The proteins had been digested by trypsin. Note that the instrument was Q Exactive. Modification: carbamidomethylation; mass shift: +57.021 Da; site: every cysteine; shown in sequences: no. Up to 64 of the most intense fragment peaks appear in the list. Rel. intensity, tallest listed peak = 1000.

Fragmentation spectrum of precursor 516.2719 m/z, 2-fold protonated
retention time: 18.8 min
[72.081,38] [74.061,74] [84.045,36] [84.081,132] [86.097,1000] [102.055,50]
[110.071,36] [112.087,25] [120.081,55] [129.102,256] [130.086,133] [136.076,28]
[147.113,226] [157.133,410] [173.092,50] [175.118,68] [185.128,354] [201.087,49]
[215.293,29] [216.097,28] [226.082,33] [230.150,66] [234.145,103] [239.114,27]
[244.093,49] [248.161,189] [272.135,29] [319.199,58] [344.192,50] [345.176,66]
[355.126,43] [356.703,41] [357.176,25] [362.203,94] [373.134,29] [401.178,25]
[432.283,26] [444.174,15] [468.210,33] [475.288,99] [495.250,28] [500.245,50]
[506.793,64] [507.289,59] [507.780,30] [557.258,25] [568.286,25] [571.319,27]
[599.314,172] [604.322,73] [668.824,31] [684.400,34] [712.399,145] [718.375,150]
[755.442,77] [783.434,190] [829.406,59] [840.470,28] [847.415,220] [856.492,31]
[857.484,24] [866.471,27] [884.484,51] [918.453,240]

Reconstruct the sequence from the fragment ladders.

The precursor ion (m/z 516.2719, charge 2+) has a neutral mass of 1030.529 Da.

With water plus a proton (19.018) as the starting point, the y ladder from the C-terminus reads:
y1 147.113: +128.095 = K
y2 234.145: +87.032 = S
y3 362.203: +128.058 = Q
y4 475.288: +113.085 = L/I
y6 718.375: +243.087 = possibly D + Q, or E + N, or G + W
y7 847.415: +129.040 = E
y8 918.453: +71.038 = A
Last y ion to whole peptide (MH+): 113.08 = L/I

With a proton (1.007) as the starting point, the b ladder from the N-terminus reads:
b2 185.128: +184.121 = possibly A + L/I
b? 557.258: +372.130 = a stretch that the mass alone does not identify

Together the steps give LAE<243.087>LQSK, with each open stretch written as its mass. L stands for leucine or isoleucine, which have the same mass.

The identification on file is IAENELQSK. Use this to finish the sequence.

The gap of 243.087 is NE, calculated 243.086.
The whole peptide comes to 1030.529 Da, against 1030.529 measured.

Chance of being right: 99%
Fragment annotation:
84.05 immonium E-18
84.08 immonium K-17
86.10 immonium L/I
102.06 immonium E
129.10 y1-18
130.09 y1-17
147.11 y1
157.13 a2
173.09 internal AE-28
185.13 b2
201.09 internal AE
216.10 internal QS
226.08 internal EN-18
234.15 y2
244.09 internal EN
344.19 y3-18
345.18 y3-17
355.13 internal ENE-18
357.18 internal NEL
362.20 y3
373.13 internal ENE
444.17 internal AENE
475.29 y4
557.26 b5
718.38 y6
829.41 y7-18
847.42 y7
918.45 y8
Probable second peptide in the scan: RDEVVLATK, charge 2, m/z 515.80; its peaks: y2 248.16, b2 272.14, y3 319.20, b3 401.18, y4 432.28, b4 500.25, b5 599.31, b6 712.40, b7 783.43, b8 884.48